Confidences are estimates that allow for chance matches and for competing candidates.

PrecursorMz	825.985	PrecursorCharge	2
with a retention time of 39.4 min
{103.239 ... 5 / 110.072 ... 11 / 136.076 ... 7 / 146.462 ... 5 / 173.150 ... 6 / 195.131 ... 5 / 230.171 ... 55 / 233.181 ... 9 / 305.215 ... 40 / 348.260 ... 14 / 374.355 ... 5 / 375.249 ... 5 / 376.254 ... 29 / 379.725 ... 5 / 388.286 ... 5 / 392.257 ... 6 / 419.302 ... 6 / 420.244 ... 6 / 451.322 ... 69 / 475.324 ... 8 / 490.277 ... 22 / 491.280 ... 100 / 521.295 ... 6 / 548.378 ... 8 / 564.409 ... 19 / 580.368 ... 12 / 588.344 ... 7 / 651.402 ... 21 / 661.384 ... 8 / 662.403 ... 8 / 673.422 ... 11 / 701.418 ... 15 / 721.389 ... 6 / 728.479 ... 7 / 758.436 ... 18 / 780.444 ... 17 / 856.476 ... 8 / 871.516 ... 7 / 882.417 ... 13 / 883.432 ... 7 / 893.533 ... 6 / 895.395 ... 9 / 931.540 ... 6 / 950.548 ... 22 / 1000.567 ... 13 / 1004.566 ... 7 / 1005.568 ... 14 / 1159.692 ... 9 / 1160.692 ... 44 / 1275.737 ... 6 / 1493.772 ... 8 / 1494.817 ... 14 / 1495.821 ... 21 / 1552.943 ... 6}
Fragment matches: 451.32 [y1+ +K[TMTpro]], 580.37 [y2+ +E], 651.40 [y3+ +A], 780.44 [y4+ +E], 893.53 [y5+ +L], 950.55 [y6+ +G], 1160.69 [y8+ +PL], 376.25 [b1+ +[TMTpro]-A], 491.28 [b2+ +D], 701.42 [b4+ +PL], 758.44 [b5+ +G], 871.52 [b6+ +L], 1000.57 [b7+ +E], 348.26 [a1+], 673.42 [a4+], 305.22 [cleaved tag]
Ranking:
- [TMTpro]-ADPLGLEAEK[TMTpro] - 0.99
Mods: a TMTpro tag on the N-terminus and a TMTpro tag on K10
Monoisotopic mass: 1649.9485 Da
Taxon: Mus musculus
Order not shown by the fragments: P3-L4

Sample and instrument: The origin of the sample is Mus musculus. Recorded for this sample: material: medial prefrontal cortex. For digestion, trypsin was used. Data acquired on Orbitrap Fusion Lumos.